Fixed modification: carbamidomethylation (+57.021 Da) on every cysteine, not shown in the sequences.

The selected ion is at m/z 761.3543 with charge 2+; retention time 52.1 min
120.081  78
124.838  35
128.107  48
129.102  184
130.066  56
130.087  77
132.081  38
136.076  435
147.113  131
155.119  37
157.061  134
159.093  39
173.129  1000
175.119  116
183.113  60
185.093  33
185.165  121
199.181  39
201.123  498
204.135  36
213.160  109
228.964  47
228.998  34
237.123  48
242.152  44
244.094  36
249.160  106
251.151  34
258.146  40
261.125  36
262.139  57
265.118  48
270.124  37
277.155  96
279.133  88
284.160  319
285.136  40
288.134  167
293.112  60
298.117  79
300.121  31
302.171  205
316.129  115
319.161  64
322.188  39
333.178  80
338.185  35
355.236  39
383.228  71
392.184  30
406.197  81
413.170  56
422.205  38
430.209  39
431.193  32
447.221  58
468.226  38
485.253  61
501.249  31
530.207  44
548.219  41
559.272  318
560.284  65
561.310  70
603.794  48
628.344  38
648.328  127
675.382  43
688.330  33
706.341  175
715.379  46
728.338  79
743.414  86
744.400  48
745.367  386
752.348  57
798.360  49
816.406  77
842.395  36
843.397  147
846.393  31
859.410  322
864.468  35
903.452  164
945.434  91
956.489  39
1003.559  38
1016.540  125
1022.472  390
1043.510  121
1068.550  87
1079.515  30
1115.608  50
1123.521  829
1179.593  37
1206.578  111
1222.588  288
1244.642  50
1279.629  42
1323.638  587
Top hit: EWYSIHFPEADK
Estimated confidence: 99%
Monoisotopic mass: 1520.6936 Da; Mass error: +0.3 ppm; Cleavages seen: 9 of 11; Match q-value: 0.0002
Labelled peaks:
immonium F: 120.081
y1-H2O: 129.102
y1-NH3: 130.087
immonium Y: 136.076
y1: 147.113
immonium W: 159.093
y2: 262.139
a2: 288.134
b2-H2O: 298.117
b2: 316.129
y3: 333.178
internal SIH: 338.185
internal PEAD: 413.170
y7++: 422.205
internal SIHF: 485.253
internal YSIH: 501.249
b4-H2O: 548.219
y5: 559.272
y10++: 603.794
y6-H2O: 688.330
y6: 706.341
precursor-H2O++: 752.348
b6-H2O: 798.360
y7: 843.397
b7-H2O: 945.434
y8: 956.489
y9: 1043.510
y10: 1206.578

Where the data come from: Conditions of this sample: organism: Metallosphaera javensis; material: whole cells; treatment: none (host monoculture). For digestion, trypsin was used. Acquisition details: instrument Orbitrap Exploris 480, fragmentation HCD.